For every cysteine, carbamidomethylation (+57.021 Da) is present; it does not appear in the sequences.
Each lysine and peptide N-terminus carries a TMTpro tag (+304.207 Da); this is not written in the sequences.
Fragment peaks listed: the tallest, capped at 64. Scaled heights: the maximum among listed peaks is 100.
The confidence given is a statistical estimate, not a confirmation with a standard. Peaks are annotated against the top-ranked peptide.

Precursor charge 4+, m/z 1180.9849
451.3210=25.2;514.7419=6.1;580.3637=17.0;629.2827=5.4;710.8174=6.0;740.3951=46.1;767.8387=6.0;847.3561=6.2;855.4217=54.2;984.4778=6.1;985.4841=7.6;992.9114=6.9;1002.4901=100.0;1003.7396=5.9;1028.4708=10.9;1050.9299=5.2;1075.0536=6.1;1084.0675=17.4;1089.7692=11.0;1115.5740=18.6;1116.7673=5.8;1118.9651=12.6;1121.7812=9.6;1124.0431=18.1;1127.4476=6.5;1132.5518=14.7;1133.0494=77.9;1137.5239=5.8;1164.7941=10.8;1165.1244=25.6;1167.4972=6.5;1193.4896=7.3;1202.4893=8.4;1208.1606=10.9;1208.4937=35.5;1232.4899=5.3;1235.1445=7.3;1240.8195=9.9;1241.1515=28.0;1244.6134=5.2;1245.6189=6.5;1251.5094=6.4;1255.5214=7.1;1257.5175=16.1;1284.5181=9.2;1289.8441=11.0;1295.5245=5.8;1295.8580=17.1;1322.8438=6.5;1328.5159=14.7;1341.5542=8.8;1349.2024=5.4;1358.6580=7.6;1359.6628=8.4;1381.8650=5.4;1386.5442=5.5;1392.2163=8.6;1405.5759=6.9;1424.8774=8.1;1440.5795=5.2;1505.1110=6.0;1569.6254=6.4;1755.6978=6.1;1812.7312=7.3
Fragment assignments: 451.3210: y1 +K; 580.3637: y2 +E; 740.3951: y3 +C; 855.4217: y4 +D; 1002.4901: y5 +F; 1115.5740: y6 +I; 1244.6134: y7 +E; 1358.6580: y8 +N; 1028.4708: b6; 514.7419: b6++; 847.3561: b11++; 992.9114: b13++ +YQ; 984.4778: y5-H2O; 985.4841: y5-H2O isotope; 1245.6189: y7 isotope; 1359.6628: y8 isotope
Peptide: NNNHEDNNYNCYQNHLCGNES[+79.9663]EEENEIFDCEK [85%]
Calculated monoisotopic mass: 4719.9096 Da
Mass error: +0.2 ppm
Bond coverage: 11 of 31
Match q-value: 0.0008
Species: Plasmodium falciparum
Neutral mass: 4719.910 Da

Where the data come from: Origin (species): Plasmodium falciparum 3D7. Sample conditions: strain: 3D7; material: schizonts; treatment: compound 2 for 2 h then washout for 15 min; extract: phosphopeptides (SMOAC TiO2 and Fe-NTA), high pH reversed-phase fraction; tmt mix: PKG-GFP control, pkg T695A and pkg T695E lines (rapamycin treated), 3 biological x 2 technical replicates; fraction: 4. Cleaved with trypsin. Fragment spectra were generated by CID and measured on Orbitrap Eclipse.